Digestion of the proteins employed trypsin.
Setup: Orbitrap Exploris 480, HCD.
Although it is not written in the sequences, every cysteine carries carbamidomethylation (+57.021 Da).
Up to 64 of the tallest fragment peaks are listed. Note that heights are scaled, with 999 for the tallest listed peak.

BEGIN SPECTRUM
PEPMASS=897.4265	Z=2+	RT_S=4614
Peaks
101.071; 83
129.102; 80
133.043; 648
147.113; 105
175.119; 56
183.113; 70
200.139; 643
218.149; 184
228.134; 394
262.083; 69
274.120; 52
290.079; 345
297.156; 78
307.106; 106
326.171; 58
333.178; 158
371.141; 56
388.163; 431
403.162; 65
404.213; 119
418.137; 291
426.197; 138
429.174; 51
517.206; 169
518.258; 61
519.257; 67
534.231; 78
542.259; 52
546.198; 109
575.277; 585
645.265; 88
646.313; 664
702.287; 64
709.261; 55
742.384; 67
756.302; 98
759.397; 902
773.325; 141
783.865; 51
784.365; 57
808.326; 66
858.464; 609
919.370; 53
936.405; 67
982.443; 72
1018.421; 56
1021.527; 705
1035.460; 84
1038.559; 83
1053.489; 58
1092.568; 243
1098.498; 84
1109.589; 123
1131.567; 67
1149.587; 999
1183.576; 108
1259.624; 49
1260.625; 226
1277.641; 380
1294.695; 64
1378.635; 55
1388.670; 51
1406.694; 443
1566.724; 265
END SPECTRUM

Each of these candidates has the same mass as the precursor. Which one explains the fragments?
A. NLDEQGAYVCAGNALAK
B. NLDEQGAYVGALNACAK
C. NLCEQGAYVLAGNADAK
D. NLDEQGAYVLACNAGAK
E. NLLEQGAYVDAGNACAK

NLCEQGAYVLAGNADAK, listed as C. In terms of matched b and y ions, the counts are 5 for A, 5 for B, 23 for C, 5 for D and 5 for E.

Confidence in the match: 99%
What each peak is:
101.07: Imm-Q
129.10: y1-H2O
133.04: Imm-C(cam)
147.11: y1
200.14: a2
218.15: y2
228.13: b2
262.08: internal CE-CO
274.12: internal LC
290.08: internal CE
333.18: y3
371.14: b3-NH3
388.16: b3
403.16: internal LCE
404.21: y4
418.14: internal CEQ
517.21: b4
518.26: y5
575.28: y6
645.27: b5
646.31: y7
702.29: b6
742.38: y8-NH3
756.30: b7-NH3
759.40: y8
773.33: b7
783.87: y15^2
784.37: y15^2+i
858.46: y9
919.37: b8-NH3
1018.42: b9-NH3
1021.53: y10
1035.46: b9
1092.57: y11
1131.57: y12-H2O
1149.59: y12
1259.62: y13-H2O
1260.63: y13-NH3
1277.64: y13
1388.67: y14-H2O
1406.69: y14
1566.72: y15